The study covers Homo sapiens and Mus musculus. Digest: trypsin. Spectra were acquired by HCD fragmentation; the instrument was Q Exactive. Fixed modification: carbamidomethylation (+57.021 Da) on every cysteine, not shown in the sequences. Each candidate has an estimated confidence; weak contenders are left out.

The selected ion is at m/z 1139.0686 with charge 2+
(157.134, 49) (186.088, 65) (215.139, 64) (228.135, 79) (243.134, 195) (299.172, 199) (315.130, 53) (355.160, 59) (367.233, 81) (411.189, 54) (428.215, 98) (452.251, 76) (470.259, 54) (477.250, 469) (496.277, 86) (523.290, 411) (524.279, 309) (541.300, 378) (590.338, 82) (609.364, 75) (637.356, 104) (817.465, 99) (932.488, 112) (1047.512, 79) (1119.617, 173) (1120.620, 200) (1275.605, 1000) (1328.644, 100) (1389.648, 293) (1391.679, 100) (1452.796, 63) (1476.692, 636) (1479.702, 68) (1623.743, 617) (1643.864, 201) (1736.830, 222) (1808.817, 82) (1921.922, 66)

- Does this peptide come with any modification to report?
  No modification to report.

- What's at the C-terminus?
  That is lysine (K).

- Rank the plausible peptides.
  ELLNALFSNPMDDNLICAVK [confident, 99%]

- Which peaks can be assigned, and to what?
  internal NA 186.088, a2 215.139, internal LN 228.135, b2 243.134, internal LNA 299.172, b4-H2O 452.251, b4 470.259, y4 477.250, b5-H2O 523.290, b5-NH3 524.279, b5 541.300, y5 590.338, b6-NH3 637.356, y7 817.465, y8 932.488, y9 1047.512, y11 1275.605, b12-NH3 1328.644, y12 1389.648, y13 1476.692, y14 1623.743, y15 1736.830, y17 1921.922

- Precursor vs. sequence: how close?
  The deviation from the calculated m/z of 1139.0663 is +2.0 ppm.

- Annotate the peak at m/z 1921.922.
  The ion y17 accounts for m/z 1921.922: the last 17 residues (NALFSNPMDDNLICAVK), charge 1+.

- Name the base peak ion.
  m/z 1275.605 is identified as y11, representing the last 11 residues (PMDDNLICAVK), charge 1+.